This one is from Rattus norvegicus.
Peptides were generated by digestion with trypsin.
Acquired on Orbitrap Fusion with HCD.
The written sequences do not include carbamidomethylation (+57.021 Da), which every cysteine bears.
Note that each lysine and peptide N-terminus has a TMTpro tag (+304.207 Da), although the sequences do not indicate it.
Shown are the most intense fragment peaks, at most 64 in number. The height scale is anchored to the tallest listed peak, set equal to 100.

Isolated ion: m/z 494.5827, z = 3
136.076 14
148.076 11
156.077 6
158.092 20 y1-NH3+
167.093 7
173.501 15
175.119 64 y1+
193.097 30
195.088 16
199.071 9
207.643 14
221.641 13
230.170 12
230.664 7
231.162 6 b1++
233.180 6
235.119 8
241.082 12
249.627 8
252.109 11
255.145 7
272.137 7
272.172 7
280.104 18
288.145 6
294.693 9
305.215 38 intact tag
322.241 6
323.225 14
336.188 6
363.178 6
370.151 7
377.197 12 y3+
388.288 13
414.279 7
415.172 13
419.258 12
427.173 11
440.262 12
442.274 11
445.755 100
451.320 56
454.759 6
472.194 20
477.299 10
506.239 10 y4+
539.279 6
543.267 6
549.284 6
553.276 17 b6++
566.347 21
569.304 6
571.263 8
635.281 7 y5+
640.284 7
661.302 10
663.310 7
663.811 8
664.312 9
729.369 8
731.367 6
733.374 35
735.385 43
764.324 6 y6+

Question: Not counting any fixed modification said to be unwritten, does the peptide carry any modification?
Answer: The answer is no.

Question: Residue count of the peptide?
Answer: Number of residues: 9.

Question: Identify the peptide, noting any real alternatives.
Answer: RQEEEEAMR - almost certain

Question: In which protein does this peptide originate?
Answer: YTH domain-containing family protein (Ythdf3, A6IH99), residues 572 to 580.

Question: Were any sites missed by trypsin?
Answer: Yes, 1; the enzyme did not cut after R1.